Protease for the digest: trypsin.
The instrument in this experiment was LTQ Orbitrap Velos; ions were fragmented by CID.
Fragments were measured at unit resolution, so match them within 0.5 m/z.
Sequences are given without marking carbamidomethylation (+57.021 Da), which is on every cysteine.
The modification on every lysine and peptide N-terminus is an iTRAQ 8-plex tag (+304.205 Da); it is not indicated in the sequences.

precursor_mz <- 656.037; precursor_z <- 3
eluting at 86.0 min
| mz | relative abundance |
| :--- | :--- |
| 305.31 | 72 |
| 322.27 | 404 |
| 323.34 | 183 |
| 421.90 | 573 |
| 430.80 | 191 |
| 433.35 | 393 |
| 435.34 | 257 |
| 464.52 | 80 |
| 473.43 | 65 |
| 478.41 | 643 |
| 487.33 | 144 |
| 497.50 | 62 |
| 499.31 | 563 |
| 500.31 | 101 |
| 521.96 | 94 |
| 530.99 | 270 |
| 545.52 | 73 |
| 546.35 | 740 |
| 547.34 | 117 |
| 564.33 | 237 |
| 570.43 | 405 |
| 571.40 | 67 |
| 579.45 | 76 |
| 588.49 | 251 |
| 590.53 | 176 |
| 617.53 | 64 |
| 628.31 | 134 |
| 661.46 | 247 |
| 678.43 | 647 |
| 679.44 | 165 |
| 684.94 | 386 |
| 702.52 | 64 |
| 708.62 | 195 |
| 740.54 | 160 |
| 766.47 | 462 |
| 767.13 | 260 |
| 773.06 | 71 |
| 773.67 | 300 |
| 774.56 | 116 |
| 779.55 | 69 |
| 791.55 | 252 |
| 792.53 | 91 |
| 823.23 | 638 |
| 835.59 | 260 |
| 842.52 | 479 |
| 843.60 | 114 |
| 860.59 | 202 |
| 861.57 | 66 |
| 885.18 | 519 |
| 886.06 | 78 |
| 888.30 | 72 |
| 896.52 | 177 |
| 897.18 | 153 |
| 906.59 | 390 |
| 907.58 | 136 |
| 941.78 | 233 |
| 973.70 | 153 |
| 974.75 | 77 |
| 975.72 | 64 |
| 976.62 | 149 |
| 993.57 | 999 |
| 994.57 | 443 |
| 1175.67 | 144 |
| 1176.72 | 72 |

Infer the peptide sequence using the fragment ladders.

The precursor, m/z 656.037 with charge state 3+, has neutral mass 1965.089 Da.

y ions, from the C-terminus, starting at water plus a proton (19.018):
y2 322.27: +303.25 = possibly F + R, or M(+15.99) + R
y3 435.34: +113.07 = L/I
y4 564.33: +128.99 = E
y5 678.43: +114.10 = N
y6 791.55: +113.12 = L/I
y7 906.59: +115.04 = D
y8 993.57: +86.98 = S
Between the last y ion and the whole peptide (MH+): 972.53 = an unread stretch

Here is the b series, read from the N-terminus and starting from a proton (1.007):
b1 433.35: +432.34 = Q with the terminal +304.21
b2 546.35: +113.00 = L/I
b4 773.67: +227.32 = possibly A + R, or L/I + N, or Q + V
b5 860.59: +86.92 = S
b6 973.70: +113.11 = L/I

That gives QL[227.32]SLSDLNEL[303.25]; these steps do not settle the rest. I and L are not distinguished.

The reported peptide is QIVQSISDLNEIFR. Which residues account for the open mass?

227.32 Da is VQ, whose residues add up to 227.127.
303.25 Da is FR, whose residues add up to 303.170.
Whole peptide: calculated 1965.084 Da, measured 1965.089.

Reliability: confident
Peak annotations:
m/z 322.27: y2
m/z 435.34: y3
m/z 564.33: y4
m/z 678.43: y5
m/z 791.55: y6
m/z 906.59: y7
m/z 993.57: y8
m/z 497.50: y8(2+)
m/z 661.46: y11(2+)
m/z 433.35: b1
m/z 546.35: b2
m/z 773.67: b4
m/z 860.59: b5
m/z 973.70: b6
m/z 487.33: b6(2+)
m/z 530.99: b7(2+)
m/z 766.47: b11(2+)
m/z 823.23: b12(2+)
m/z 896.52: b13(2+)
m/z 305.31: y2-17
m/z 842.52: b5-18
m/z 521.96: b7-18(2+)
m/z 579.45: b8-18(2+)
m/z 617.53: a3
m/z 588.49: b8(2+) or y10-18(2+)
m/z 1175.67: b8 or y10-18
m/z 679.44: y5 M+1
m/z 774.56: b4 M+1
m/z 792.53: y6 M+1
m/z 861.57: b5 M+1
m/z 907.58: y7 M+1
m/z 974.75: b6 M+1
m/z 994.57: y8 M+1